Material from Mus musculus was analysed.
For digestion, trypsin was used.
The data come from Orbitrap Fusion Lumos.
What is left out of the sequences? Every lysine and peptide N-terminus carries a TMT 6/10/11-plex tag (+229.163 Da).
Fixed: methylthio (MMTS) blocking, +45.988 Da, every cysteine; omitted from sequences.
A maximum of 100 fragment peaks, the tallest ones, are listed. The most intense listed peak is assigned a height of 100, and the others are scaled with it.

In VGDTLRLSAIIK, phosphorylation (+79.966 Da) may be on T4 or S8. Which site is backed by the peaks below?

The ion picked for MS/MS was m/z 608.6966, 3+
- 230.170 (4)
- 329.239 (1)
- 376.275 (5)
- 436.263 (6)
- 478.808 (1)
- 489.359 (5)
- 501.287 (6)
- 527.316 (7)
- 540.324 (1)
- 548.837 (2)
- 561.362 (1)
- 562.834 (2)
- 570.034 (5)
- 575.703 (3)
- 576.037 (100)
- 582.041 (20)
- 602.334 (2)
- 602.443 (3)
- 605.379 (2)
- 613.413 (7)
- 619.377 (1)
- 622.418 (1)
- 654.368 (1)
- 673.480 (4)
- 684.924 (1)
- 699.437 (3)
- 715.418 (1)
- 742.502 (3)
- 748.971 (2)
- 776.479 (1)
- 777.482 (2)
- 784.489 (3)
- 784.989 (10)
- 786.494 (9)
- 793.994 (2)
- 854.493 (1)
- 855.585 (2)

The modification must be on S8, not on T4, to fit b6^2 at 436.263, b4 at 602.334 and b5 at 715.418. S8 bears the modification, and the peptide is VGDTLRLS[+79.9663]AIIK.

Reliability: 0.99
Fragment assignments:
tag ion 230.170
b1 329.239
y1 376.275
b6^2 436.263
y2 489.359
b3 501.287
b8-98^2 527.316
b9-98^2 562.834
prec-98^3 576.037
b4 602.334
y3 602.443
y9-98^2 613.413
b10-98^2 619.377
y4 673.480
y11-98^2 699.437
b5 715.418
y5-98 742.502
b6-17 854.493
y6-98 855.585